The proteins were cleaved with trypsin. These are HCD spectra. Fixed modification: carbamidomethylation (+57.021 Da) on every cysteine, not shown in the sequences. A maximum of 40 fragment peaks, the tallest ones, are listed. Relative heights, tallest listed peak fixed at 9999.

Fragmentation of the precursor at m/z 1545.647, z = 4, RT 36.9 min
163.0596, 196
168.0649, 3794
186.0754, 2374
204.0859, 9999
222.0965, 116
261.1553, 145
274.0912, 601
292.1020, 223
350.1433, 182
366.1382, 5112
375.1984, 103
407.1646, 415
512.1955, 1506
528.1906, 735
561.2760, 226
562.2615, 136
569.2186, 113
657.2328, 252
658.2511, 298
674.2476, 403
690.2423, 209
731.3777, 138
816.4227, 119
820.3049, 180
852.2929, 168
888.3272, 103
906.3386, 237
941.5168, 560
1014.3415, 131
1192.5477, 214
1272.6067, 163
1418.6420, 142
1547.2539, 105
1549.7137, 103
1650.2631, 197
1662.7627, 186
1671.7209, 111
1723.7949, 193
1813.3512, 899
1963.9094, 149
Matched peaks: -
Putative IDs: none found